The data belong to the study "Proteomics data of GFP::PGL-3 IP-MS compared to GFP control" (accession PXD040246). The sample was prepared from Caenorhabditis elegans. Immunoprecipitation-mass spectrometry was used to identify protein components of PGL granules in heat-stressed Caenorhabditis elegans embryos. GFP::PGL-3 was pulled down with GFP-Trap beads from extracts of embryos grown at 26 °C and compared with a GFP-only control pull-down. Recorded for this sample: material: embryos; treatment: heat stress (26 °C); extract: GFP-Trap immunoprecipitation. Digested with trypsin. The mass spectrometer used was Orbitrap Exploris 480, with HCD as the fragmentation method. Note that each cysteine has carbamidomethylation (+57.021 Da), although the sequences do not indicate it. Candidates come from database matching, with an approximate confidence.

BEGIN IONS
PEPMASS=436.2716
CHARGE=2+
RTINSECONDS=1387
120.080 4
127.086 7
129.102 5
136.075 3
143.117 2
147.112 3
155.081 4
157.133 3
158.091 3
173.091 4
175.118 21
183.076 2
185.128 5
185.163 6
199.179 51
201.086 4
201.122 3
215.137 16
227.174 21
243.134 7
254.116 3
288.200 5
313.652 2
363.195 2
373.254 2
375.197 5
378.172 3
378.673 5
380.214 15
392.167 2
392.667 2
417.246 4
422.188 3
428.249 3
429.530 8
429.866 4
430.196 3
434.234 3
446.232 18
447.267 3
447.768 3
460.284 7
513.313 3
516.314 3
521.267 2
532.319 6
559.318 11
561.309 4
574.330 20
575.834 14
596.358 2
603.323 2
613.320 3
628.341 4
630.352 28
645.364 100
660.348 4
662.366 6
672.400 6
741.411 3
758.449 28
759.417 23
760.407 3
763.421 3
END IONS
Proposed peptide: ILANSVVR, confident
Modified residues: none
Molecular formula: C38H70N12O11
Matched intensity: 47%
From protein: Protein lilliputian (spat-2, A0A1I6CM95)
Residues: 417-424
Organism: Caenorhabditis elegans
Observed mass: 870.529 Da
Assigned peaks:
175.118  y1+ +R
373.254  y3+ +VV
460.284  y4+ +S
574.330  y5+ +N
645.364  y6+ +A
758.449  y7+ +L
227.174  b2+ +IL
158.091  y1-NH3+
628.341  y6-NH3+
199.179  a2+
157.133  int LA-CO
185.128  int LA